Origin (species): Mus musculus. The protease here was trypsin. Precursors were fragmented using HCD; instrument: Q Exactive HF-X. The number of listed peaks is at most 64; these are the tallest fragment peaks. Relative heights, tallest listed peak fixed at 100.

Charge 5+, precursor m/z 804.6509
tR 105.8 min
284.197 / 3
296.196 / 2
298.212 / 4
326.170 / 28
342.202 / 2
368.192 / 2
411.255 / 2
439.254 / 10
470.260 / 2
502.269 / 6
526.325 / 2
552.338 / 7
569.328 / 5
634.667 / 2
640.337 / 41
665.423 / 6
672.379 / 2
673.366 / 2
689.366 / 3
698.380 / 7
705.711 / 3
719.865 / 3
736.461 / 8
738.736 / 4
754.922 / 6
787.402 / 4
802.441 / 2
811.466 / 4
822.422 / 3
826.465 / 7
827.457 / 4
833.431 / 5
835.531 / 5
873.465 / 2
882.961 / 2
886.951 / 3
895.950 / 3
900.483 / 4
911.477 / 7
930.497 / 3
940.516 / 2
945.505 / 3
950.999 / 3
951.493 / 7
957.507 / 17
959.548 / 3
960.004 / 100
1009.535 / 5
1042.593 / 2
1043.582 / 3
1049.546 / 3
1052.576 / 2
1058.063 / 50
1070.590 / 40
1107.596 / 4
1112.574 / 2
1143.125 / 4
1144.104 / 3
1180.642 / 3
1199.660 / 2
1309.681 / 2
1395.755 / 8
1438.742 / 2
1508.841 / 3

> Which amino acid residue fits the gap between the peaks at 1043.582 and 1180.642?
Here the gap is 137.060, a match for histidine (H) with its residue mass of 137.059.

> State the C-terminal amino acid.
Lysine, K.

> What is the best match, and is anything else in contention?
GILDAVKEMIPLDLLLAVPVPGVNIEEHLQLRQEEK
Match confidence: very high

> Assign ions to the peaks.
b3: 284.197
internal VPV: 296.196
internal LLA: 298.212
internal PLD: 326.170
internal ILD: 342.202
internal PGVN: 368.192
internal IPLD: 439.254
b5: 470.260
internal KEMI: 502.269
internal PLDLL: 552.338
b6: 569.328
y16+++: 640.337
internal PLDLLL: 665.423
y17+++: 673.366
b13++: 698.380
y18+++: 705.711
y11++: 719.865
y19+++: 738.736
b14++: 754.922
y6: 802.441
b15++: 811.466
b8: 826.465
y13++: 833.431
y14++: 882.961
y15++: 911.477
y7: 930.497
y16-H2O++: 950.999
y16-NH3++: 951.493
b9: 957.507
y16++: 960.004
y17++: 1009.535
a10: 1042.593
y8: 1043.582
y18-NH3++: 1049.546
b10-H2O: 1052.576
y18++: 1058.063
b10: 1070.590
y19++: 1107.596
y20++: 1143.125
y9: 1180.642
y21++: 1199.660
y10: 1309.681
b13: 1395.755
b14: 1508.841

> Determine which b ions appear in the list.
b3, b5, b6, b8, b9, b10, b13, b14 and b15.

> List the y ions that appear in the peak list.
y6, y7, y8, y9, y10, y11, y13, y14, y15, y16, y17, y18, y19, y20 and y21.